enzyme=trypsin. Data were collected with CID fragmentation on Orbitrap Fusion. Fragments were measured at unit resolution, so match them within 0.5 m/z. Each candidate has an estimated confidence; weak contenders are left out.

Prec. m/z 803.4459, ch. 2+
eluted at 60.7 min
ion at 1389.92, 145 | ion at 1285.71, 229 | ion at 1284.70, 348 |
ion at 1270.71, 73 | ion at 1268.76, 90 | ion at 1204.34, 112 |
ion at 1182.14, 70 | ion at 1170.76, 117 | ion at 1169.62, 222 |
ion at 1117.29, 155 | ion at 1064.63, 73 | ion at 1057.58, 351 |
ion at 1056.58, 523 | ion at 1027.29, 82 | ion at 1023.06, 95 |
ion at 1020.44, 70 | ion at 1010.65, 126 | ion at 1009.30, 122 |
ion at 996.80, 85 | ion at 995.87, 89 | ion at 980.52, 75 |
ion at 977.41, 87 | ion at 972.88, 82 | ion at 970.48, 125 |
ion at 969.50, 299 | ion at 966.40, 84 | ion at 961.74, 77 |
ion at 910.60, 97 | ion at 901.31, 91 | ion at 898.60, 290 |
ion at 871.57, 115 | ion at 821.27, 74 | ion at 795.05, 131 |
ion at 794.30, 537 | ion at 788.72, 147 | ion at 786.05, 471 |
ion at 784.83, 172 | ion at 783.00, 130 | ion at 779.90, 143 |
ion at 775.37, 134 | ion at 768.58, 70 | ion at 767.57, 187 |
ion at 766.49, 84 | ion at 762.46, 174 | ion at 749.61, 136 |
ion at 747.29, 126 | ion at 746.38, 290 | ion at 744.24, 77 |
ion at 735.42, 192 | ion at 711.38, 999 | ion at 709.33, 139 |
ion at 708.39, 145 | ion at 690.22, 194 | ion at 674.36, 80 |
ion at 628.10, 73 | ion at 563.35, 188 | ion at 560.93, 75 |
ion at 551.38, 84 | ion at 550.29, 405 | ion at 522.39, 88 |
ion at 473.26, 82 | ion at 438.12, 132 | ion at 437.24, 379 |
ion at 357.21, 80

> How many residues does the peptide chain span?
15 amino acid residues.

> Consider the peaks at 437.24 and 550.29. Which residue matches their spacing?
Delta = 113.05; match: leucine or isoleucine (L/I) (residue mass 113.08).

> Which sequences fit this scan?
IAHDISAYSFVALAK (0.99)

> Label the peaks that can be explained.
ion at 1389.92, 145 ? | ion at 1285.71, 229 y12 isotope | ion at 1284.70, 348 y12 |
ion at 1270.71, 73 ? | ion at 1268.76, 90 ? | ion at 1204.34, 112 ? |
ion at 1182.14, 70 ? | ion at 1170.76, 117 y11 isotope | ion at 1169.62, 222 y11 |
ion at 1117.29, 155 ? | ion at 1064.63, 73 ? | ion at 1057.58, 351 y10 isotope |
ion at 1056.58, 523 y10 | ion at 1027.29, 82 ? | ion at 1023.06, 95 ? |
ion at 1020.44, 70 ? | ion at 1010.65, 126 ? | ion at 1009.30, 122 ? |
ion at 996.80, 85 ? | ion at 995.87, 89 ? | ion at 980.52, 75 ? |
ion at 977.41, 87 ? | ion at 972.88, 82 ? | ion at 970.48, 125 y9 isotope |
ion at 969.50, 299 y9 | ion at 966.40, 84 ? | ion at 961.74, 77 ? |
ion at 910.60, 97 ? | ion at 901.31, 91 ? | ion at 898.60, 290 y8 |
ion at 871.57, 115 b8 | ion at 821.27, 74 ? | ion at 795.05, 131 ? |
ion at 794.30, 537 p-H2O^2 | ion at 788.72, 147 ? | ion at 786.05, 471 ? |
ion at 784.83, 172 ? | ion at 783.00, 130 ? | ion at 779.90, 143 ? |
ion at 775.37, 134 ? | ion at 768.58, 70 ? | ion at 767.57, 187 ? |
ion at 766.49, 84 ? | ion at 762.46, 174 ? | ion at 749.61, 136 ? |
ion at 747.29, 126 ? | ion at 746.38, 290 ? | ion at 744.24, 77 ? |
ion at 735.42, 192 y7 | ion at 711.38, 999 y13^2 | ion at 709.33, 139 ? |
ion at 708.39, 145 b7 | ion at 690.22, 194 ? | ion at 674.36, 80 ? |
ion at 628.10, 73 ? | ion at 563.35, 188 ? | ion at 560.93, 75 ? |
ion at 551.38, 84 b5 isotope | ion at 550.29, 405 b5 | ion at 522.39, 88 a5 |
ion at 473.26, 82 ? | ion at 438.12, 132 b4 isotope | ion at 437.24, 379 b4 |
ion at 357.21, 80 ?

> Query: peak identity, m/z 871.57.
The signal at m/z 871.57 is annotated b8: the first 8 residues (IAHDISAY), charge 1+.